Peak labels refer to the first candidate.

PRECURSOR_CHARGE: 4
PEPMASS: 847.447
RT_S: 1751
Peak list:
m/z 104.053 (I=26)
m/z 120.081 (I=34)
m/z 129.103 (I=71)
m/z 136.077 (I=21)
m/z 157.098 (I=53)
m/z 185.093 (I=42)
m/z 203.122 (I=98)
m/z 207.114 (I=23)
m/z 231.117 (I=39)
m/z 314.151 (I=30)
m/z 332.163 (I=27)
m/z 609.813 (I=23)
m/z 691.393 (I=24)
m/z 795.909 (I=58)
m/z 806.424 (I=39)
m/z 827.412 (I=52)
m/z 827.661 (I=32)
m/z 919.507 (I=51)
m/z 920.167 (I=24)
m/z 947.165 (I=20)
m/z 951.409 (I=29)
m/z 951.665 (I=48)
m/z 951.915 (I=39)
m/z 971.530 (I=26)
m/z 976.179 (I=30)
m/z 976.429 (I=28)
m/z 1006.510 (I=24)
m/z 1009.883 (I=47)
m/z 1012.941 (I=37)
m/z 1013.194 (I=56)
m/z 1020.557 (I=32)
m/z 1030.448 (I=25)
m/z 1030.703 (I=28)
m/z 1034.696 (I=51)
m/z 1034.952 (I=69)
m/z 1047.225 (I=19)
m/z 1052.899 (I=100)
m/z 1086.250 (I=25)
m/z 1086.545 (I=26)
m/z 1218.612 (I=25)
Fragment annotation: 919.507 y25³⁺, 1009.883 y28³⁺ +GDV, 1052.899 y29³⁺ +E, 231.117 b2 +MV, 1086.545 b20²⁺, 129.103 y1-H2O, 203.122 a2, 332.163 a3, 104.053 imm(M)
Sequence: MVEGDVISQEVRKLGLSTNDSQVKQQEAGLK
ID confidence: tentative
Neutral mass: 3385.759 Da

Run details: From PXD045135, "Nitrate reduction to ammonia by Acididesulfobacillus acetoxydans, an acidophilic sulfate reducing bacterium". Source organism: Acididesulfobacillus acetoxydans. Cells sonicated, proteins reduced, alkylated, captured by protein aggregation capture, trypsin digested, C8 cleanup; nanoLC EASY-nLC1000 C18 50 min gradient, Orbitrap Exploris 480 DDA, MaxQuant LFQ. The protease used was trypsin. Mass spectrometer Orbitrap Exploris 480, fragmentation HCD.